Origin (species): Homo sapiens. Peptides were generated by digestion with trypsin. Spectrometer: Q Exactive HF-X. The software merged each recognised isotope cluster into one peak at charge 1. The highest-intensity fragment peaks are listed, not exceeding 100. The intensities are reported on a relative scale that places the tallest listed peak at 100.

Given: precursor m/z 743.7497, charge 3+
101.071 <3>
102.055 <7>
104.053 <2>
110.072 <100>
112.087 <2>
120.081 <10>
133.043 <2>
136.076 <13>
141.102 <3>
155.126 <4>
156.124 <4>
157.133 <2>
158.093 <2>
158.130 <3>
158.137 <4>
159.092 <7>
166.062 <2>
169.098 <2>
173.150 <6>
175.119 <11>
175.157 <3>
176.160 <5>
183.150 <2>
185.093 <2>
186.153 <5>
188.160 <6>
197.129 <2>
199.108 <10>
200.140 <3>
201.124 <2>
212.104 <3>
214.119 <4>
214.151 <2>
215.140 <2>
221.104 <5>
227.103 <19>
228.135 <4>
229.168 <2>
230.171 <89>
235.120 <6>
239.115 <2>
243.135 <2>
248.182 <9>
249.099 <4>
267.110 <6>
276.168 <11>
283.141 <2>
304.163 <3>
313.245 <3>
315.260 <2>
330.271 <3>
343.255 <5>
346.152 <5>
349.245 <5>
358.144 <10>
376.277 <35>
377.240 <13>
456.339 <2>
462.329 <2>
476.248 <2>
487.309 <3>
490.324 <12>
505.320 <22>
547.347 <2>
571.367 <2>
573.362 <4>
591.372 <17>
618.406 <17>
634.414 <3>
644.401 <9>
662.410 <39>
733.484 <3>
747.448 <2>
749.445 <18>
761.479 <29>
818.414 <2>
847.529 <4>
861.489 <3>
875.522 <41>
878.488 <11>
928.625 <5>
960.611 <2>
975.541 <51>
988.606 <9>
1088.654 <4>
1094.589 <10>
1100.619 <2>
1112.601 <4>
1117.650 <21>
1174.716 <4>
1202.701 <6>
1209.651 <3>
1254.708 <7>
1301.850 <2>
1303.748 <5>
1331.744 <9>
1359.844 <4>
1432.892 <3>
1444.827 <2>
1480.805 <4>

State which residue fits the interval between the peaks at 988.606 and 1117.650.
Measured gap 129.044 versus residue mass 129.043: a match to glutamate (E).

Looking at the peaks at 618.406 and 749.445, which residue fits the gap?
The residue matching the gap of 131.039 is methionine (M), residue mass 131.040.

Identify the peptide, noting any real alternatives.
{"[TMT6plex]-FLTAVNLEHPEMLEK[TMT6plex]": 0.99}

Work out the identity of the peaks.
imm(E) (102.06); imm(M) (104.05); imm(H) (110.07); imm(F) (120.08); LT-18 internal (197.13); PE-28 internal (199.11); NL-28 internal (200.14); VN internal (214.12); LT internal (215.14); PE internal (227.10); NL internal (228.14); cleaved tag (230.17); HP internal (235.12); EH-28 internal (239.12); LE internal (243.14); EH-18 internal (249.10); EH internal (267.11); a1 (349.25); PEM internal (358.14); y1 (376.28); b1 (377.24); a2 (462.33); y2-18 (487.31); b2 (490.32); y2 (505.32); b3-18 (573.36); b3 (591.37); y3 (618.41); a4 (634.41); b4-18 (644.40); b4 (662.41); a5 (733.48); y4 (749.45); b5 (761.48); a6 (847.53); b6 (875.52); y5 (878.49); a7 (960.61); y6 (975.54); b7 (988.61); y7-18 (1094.59); b8-17 (1100.62); y7 (1112.60); b8 (1117.65); b9 (1254.71); b11 (1480.81)

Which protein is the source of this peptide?
Glutathione S-transferase kappa 1 (GSTK1, Q9Y2Q3), residues 102 to 116.

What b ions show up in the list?
b1, b2, b3, b4, b5, b6, b7, b8, b9 and b11.

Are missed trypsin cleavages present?
No.

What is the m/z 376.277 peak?
The ion y1 accounts for m/z 376.277: the last residue (K), charge 1+.